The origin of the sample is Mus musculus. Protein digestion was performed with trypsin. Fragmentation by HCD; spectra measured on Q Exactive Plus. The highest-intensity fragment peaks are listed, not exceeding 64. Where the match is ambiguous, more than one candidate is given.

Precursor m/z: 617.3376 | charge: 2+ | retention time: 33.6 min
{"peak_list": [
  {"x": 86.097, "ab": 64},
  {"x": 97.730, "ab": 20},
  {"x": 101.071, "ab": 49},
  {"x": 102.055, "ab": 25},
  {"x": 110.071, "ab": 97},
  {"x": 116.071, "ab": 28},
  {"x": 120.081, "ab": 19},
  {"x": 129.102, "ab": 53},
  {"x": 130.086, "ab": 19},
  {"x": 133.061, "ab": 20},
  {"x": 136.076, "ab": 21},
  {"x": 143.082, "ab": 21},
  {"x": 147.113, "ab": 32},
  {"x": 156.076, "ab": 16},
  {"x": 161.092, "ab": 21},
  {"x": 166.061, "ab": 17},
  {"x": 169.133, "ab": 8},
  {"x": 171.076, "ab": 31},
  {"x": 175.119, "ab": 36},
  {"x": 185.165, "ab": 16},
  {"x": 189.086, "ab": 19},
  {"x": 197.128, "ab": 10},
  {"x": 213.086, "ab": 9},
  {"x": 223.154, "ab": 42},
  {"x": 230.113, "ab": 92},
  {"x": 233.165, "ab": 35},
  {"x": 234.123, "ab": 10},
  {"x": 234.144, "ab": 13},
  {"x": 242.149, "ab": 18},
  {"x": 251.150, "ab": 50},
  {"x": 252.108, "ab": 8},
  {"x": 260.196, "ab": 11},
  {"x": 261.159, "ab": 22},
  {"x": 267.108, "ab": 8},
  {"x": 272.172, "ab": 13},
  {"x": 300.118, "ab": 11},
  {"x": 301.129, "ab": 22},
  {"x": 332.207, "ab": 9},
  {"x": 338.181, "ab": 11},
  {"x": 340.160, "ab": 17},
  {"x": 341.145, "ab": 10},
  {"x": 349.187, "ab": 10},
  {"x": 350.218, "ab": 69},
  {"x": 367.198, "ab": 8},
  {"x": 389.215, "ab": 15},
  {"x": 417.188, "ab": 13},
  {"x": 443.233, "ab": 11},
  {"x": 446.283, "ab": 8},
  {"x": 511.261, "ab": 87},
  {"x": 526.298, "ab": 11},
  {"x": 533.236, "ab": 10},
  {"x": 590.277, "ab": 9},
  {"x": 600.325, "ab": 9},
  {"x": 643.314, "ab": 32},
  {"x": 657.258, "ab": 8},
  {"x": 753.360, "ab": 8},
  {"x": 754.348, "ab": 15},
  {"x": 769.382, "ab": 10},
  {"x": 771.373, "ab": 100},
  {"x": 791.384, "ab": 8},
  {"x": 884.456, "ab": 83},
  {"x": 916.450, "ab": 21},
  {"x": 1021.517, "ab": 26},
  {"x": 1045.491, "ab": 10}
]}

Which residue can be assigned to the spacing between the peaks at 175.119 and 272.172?
The difference is 97.053, which corresponds to proline (P), residue mass 97.053.

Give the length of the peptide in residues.
The peptide is 11 residues long.

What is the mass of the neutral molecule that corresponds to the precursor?
(m/z − 1.00728) × 2 = 1232.661 Da.

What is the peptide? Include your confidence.
1. VIHIQAENGPR (99%)

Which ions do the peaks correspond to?
ion	m/z
y7	771.373
H immonium	110.071
y9^2	511.261
y8	884.456
b3	350.218
L/I immonium	86.097
internal-IH	251.150
Q immonium	101.071
internal-IH-28	223.154
y1	175.119
y6	643.314
y9	1021.517
E immonium	102.055
internal-IQ	242.149
a2	185.165
y7-17	754.348
y2	272.172
y4	443.233
b3-18	332.207
y7-18	753.360
Likely interfering peptide: STEFNEHELK, charge 2, m/z 617.29; its peaks: y1 147.113, b2 189.086, y2 260.196, y4 526.298, y6 769.382, y7 916.450, y8 1045.491